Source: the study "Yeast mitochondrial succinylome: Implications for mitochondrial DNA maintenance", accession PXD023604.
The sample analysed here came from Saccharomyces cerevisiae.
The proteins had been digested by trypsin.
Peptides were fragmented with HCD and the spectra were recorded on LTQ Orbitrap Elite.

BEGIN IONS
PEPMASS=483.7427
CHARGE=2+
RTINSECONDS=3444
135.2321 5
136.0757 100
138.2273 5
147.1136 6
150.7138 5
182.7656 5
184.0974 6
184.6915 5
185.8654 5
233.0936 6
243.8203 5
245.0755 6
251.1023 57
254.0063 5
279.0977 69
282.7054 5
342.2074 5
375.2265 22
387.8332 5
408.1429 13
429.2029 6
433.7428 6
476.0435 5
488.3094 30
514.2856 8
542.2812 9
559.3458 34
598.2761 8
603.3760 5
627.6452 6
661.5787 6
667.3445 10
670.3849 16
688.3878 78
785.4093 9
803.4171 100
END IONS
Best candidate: YDEALK[+100.0160]K, 0.98
Error: +0.3 ppm
Intensity explained: 81%
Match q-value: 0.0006
Neutral mass: 965.471 Da
Order not fixed by the main ion series: none
Assigned peaks: 803.4171 = y6 | 136.0757 = imm Y | 688.3878 = y5 | 279.0977 = b2 | 251.1023 = a2 | 559.3458 = y4 | 488.3094 = y3 | 375.2265 = y2 | 670.3849 = y5-H2O | 408.1429 = b3 | 785.4093 = y6-H2O | 542.2812 = EALK[+100.0160] internal | 147.1136 = y1 | 245.0755 = DE internal